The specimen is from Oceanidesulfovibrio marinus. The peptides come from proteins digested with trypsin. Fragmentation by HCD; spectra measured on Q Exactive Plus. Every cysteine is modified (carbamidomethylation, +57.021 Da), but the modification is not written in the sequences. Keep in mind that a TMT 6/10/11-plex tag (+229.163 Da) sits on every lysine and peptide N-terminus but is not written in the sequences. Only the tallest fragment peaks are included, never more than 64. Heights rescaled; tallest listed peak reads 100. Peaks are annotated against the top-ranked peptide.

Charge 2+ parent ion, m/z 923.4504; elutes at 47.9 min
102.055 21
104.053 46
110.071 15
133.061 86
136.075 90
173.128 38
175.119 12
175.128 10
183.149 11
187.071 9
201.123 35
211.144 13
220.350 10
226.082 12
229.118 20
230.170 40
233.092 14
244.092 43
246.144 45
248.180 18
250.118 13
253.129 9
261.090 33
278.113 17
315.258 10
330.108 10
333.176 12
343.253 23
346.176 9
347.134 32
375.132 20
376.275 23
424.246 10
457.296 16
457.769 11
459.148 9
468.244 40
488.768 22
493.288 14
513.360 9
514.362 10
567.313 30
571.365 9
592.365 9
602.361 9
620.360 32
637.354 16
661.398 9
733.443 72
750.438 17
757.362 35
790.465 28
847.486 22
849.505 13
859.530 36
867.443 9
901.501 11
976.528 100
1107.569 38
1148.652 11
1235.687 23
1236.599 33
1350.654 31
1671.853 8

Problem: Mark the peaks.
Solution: 102.055 is immonium E; 104.053 is immonium M; 133.061 is y(1); 136.075 is immonium Y; 173.128 is SL-CO internal; 187.071 is GE internal; 201.123 is SL internal; 226.082 is EN-H2O internal; 229.118 is y(2)-NH3; 230.170 is whole tag; 244.092 is EN internal; 246.144 is y(2); 250.118 is NY-CO internal; 261.090 is EM internal; 278.113 is NY internal; 315.258 is a(1); 333.176 is y(3); 343.253 is b(1); 375.132 is MEN internal; 457.296 is b(2); 592.365 is a(3); 620.360 is b(3); 733.443 is b(4); 790.465 is b(5); 847.486 is b(6); 976.528 is b(7); 1107.569 is b(8); 1350.654 is b(10)

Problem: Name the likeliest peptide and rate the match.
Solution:
* INYLGGEMENYSLN 0.99

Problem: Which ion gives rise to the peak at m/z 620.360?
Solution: The signal at m/z 620.360 is annotated b(3): the first 3 residues (INY), charge 1+.

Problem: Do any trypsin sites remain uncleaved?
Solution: Zero missed sites.

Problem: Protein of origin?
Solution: Glutamate decarboxylase (E8L03_10135, A0ABX6NG61), residues 352 to 365 (not unique: other genes encoding it, 1).

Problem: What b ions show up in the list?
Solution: b1, b2, b3, b4, b5, b6, b7, b8 and b10.